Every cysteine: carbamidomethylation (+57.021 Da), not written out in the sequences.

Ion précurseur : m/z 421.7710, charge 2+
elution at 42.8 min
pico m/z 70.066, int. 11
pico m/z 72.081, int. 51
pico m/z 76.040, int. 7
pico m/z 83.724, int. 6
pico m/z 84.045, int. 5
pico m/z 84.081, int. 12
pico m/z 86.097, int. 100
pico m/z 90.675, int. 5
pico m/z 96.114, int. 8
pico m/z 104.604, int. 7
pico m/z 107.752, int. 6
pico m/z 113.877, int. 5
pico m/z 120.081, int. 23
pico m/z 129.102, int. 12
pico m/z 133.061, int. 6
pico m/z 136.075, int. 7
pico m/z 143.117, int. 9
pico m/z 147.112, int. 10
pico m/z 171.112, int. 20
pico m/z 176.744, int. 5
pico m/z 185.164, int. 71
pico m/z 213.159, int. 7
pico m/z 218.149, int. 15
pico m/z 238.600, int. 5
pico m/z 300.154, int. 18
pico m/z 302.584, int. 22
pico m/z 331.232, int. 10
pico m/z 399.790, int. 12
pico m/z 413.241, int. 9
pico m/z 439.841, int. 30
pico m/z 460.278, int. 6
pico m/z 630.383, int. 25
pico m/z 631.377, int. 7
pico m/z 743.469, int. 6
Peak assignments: 86.097 [imm. L/I]; 185.164 [a2]; 72.081 [imm. V]; 630.383 [y6]; 171.112 [int IG]; 300.154 [int GIE]; 218.149 [y2]; 129.102 [y1-H2O]; 84.081 [imm. K-NH3]; 147.112 [y1]; 331.232 [y3]; 413.241 [int IGIE]; 143.117 [int IG-CO]; 213.159 [b2]; 460.278 [y4]; 743.469 [y7]; 84.045 [imm. E-H2O]
Peptide matches:
#1 VIGIELAK (99%)
Modifications: none
Molecular formula: C39H71N9O11
Calculated monoisotopic mass: 841.5273 Da
Error: +0.2 ppm
Backbone bonds with an ion: 6 of 7
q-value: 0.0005
Protein match: Ribose 5-phosphate isomerase (ASPBRDRAFT_38925, A0A1L9UXU9)
Residues: 120-127
Species: Aspergillus brasiliensis
Order not shown by the fragments: G3-I4

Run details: Source species: Aspergillus brasiliensis CBS 101740. Conditions of this sample: strain: CBS 101740; material: conidia; treatment: untreated control; dose: 0 J/cm2. Protease used: trypsin. MS/MS acquired on Q Exactive HF.